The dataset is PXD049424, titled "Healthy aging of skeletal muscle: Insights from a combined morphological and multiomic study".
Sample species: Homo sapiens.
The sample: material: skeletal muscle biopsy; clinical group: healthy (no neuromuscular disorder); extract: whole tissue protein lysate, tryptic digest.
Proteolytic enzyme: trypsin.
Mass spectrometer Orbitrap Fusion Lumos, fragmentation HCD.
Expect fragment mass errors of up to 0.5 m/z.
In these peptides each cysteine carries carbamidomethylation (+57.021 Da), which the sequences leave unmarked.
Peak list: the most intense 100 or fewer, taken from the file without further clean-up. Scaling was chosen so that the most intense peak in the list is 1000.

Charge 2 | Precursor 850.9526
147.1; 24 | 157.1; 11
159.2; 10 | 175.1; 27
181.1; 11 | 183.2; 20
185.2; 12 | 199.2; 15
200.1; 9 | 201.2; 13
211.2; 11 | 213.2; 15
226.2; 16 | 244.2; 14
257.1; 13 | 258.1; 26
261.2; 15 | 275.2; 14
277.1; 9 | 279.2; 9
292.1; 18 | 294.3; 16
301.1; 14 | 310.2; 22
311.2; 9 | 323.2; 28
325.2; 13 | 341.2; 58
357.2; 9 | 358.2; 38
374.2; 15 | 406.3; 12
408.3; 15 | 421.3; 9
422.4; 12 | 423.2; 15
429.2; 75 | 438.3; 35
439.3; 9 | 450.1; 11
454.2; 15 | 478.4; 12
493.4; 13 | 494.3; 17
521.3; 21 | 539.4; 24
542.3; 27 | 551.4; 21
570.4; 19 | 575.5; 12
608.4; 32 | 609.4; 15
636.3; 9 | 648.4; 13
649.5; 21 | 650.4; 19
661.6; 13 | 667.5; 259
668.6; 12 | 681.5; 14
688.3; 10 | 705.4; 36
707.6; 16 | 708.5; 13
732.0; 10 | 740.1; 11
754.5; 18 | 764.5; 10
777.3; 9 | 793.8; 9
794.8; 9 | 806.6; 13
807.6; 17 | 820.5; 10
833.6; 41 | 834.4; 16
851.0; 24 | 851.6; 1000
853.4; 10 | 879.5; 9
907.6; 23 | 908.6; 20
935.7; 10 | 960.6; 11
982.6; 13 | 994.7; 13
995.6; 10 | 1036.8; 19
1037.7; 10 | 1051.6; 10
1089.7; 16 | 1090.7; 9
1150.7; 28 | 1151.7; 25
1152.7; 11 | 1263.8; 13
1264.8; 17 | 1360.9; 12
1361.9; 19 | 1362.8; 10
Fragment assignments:
y1 147.1
y2 275.2
y5 608.4
y6 707.6
y7 806.6
y8 907.6
y12 1360.9
b2 226.2
b3 341.2
y2-NH3 258.1
b3-H2O 323.2
b6-NH3 648.4
b7-NH3 777.3
y5 isotope 609.4
Suggested sequence: N(-17.03)KDPLNETVVGLYQK, outside chance; else NKDPLN(-17.03)ETVVGLYQK, outside chance
Measured neutral mass: 1699.891 Da